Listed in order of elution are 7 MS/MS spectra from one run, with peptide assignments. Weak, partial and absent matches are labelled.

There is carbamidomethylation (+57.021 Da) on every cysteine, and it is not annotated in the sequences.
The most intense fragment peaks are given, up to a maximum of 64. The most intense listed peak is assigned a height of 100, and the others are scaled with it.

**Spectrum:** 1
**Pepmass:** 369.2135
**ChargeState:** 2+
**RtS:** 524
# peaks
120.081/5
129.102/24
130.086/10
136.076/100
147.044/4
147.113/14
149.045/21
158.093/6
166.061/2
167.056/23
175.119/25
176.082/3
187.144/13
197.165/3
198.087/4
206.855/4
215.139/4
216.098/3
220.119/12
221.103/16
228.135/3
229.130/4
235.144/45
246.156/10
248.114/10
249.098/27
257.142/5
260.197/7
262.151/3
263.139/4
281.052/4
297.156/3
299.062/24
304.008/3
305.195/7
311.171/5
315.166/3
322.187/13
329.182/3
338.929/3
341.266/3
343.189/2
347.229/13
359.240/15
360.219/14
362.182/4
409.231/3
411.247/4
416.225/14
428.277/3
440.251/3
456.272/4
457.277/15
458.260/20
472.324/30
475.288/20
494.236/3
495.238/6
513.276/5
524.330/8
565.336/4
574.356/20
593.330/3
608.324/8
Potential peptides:
1. KLSSSSK as its M+1 isotope | 50%
Fragment ions:
y1	147.11
y5	495.24
y6	608.32
y1-H2O	129.10
y1-NH3	130.09

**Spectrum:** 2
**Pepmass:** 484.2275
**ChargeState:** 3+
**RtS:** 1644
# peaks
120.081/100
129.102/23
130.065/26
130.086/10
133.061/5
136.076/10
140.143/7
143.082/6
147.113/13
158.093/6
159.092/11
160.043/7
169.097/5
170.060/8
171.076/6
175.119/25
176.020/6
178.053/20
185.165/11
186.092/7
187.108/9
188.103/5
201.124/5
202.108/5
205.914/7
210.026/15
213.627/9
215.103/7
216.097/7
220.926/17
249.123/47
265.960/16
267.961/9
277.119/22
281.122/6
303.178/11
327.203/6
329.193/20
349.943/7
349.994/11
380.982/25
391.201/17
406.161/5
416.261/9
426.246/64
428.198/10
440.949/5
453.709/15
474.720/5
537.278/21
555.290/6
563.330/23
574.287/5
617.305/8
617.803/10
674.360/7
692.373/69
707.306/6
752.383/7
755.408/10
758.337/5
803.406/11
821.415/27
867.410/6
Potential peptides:
1. NTSWGVVQEPPGR and an aluminium ion in place of three protons (+23.958 Da), position not fixed by the fragments | 40%
Fragment ions:
y1	175.12
y3	329.19
y4	426.25
y4^2+	213.63
y6	707.31
b2	216.10
y1-NH3	158.09
y5-H2O^2+	281.12
a2	188.10
immonium W	159.09

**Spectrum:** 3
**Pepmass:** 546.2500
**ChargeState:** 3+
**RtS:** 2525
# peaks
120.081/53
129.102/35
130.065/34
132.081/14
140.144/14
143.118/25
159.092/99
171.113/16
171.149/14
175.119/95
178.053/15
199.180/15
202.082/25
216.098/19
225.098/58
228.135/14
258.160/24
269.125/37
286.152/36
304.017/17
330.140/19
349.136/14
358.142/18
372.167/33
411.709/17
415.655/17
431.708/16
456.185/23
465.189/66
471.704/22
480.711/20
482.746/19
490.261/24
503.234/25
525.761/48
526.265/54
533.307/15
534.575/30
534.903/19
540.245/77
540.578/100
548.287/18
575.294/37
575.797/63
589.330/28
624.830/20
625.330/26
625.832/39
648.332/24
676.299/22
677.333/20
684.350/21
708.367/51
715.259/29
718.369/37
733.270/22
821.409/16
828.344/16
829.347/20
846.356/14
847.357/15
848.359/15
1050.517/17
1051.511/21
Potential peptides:
1. ERPPLDVDEMLER, carrying a calcium ion in place of two protons (+37.947 Da) at an undetermined site | 90%
From protein: NACHT, LRR and PYD domains-containing protein 2 (NLRP2, Q9NX02) | Organism: Homo sapiens
Fragment ions:
y1	175.12
y4	548.29
y5	677.33
y6^2+	415.66
y7^2+	465.19
y11^2+	676.30
y12^3+	503.23
b2	286.15
b6	708.37
b8^2+	480.71
y7-H2O^2+	456.19
b2-NH3	269.13
b8-H2O^2+	471.70
a2	258.16
parent-H2O^3+	540.25
parent-NH3^3+	540.58

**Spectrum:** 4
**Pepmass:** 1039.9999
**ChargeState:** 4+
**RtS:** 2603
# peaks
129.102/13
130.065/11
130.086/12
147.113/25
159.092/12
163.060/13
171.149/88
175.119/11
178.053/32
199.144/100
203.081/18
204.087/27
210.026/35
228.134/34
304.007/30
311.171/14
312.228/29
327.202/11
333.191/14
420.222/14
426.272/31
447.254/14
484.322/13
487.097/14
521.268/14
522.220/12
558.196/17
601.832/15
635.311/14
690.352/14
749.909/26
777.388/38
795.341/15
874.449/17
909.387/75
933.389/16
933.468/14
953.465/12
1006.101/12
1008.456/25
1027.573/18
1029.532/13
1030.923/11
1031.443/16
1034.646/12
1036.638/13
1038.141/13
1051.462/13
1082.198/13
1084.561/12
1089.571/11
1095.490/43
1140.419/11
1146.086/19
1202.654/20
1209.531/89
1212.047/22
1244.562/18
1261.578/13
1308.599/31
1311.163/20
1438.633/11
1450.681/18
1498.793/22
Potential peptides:
1. VVLNPVN[+0.9840]AGQPLHASSHQLVDNPGCNEVNSVNCNTSWK | 45%
2. VVLNPVNAGQPLHASSHQLVDNPGCNEVNSVNCNTSWK as its M+1 isotope | 25%
Fragment ions (top candidate):
y1	147.11
y2	333.19
y3	420.22
y4	521.27
y5	635.31
y6	795.34
y7	909.39
y8	1008.46
y9	1095.49
y10	1209.53
y11	1308.60
y16^2+	933.39
y34^3+	1244.56
b2	199.14
b3	312.23
b4	426.27
b15	1498.79
b15^2+	749.91
b21^2+	1089.57
y1-H2O	129.10
y1-NH3	130.09
a2	171.15
LN internal	228.13
NPV internal	311.17
VLN internal	327.20
PGCNE internal	558.20
immonium W	159.09

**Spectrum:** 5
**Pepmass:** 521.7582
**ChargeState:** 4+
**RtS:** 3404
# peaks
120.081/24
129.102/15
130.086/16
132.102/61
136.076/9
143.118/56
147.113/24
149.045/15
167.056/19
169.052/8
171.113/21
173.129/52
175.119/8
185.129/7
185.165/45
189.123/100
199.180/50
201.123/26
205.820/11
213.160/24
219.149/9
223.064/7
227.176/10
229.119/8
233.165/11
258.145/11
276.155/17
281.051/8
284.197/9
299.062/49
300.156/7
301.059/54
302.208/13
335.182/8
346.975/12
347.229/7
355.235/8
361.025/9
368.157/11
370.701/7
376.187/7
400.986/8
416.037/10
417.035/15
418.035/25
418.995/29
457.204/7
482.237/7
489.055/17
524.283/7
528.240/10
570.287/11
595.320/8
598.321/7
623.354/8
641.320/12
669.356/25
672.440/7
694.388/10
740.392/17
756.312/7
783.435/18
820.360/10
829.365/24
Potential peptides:
1. LISLTDENALSGNEELTVK plus a calcium ion in place of two protons (+37.947 Da), site not determined | 40%
Fragment ions:
y1	147.11
y3	347.23
y15^2+	829.37
b2	227.18
y1-H2O	129.10
y1-NH3	130.09
y15-H2O^2+	820.36
a2	199.18

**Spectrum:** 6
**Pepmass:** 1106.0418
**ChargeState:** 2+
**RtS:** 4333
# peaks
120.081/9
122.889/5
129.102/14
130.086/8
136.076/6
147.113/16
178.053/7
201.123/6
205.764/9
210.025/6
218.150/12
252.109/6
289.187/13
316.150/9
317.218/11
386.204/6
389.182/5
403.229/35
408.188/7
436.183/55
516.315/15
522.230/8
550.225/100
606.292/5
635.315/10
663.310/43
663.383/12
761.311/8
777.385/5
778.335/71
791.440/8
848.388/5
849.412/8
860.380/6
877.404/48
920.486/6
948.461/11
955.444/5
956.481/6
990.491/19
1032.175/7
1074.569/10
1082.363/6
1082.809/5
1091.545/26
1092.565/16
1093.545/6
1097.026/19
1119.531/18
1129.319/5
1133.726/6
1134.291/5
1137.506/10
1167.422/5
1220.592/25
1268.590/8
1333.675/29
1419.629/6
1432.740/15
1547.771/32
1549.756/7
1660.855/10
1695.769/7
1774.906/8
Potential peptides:
1. SLDLTDNALGDGGVAALCEGLK, carrying a sodium ion in place of a proton (+21.982 Da) at an undetermined site | 40%
Fragment ions:
y1	147.11
y3	317.22
y5	606.29
y11	1074.57
y13	1268.59
y19^2+	948.46
b2	201.12
b3	316.15
b11	1137.51
y1-H2O	129.10
y1-NH3	130.09
parent-H2O^2+	1097.03

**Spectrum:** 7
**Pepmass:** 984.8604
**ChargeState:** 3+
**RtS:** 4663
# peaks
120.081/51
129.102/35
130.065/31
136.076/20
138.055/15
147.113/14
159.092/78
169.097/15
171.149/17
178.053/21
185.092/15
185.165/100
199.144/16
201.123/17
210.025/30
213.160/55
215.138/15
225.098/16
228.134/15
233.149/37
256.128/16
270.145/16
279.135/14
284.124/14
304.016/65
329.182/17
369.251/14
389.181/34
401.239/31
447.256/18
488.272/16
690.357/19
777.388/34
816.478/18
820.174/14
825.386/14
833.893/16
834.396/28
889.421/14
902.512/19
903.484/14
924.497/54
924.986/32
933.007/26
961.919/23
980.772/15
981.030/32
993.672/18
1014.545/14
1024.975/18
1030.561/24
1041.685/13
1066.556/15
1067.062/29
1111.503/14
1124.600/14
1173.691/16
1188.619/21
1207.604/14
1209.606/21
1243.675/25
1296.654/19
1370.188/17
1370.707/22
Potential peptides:
1. VIFSEEITNLSQMTLNVQGPSCILKK as its M+3 isotope | 90%
From protein: Inactive protein-arginine deiminase type-6 (PADI6, Q6TGC4) | Organism: Homo sapiens
Fragment ions:
y1	147.11
y8	902.51
y9	1030.56
y11	1243.68
y19^2+	1066.56
b2	213.16
b4	447.26
y1-H2O	129.10
a2	185.17
ITN internal	329.18
immonium F	120.08
y19^2+ M+1	1067.06

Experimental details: In terms of species, the sample is from Homo sapiens. Single-cell label-free proteomics compared human oocytes at the germinal vesicle (immature) stage with metaphase II oocytes matured in vitro or in vivo, to describe protein changes during maturation and heterogeneity of in vitro matured oocytes. Several oocytes were often taken from the same donor. Enzyme: trypsin. Precursors were fragmented using HCD; instrument: Q Exactive HF.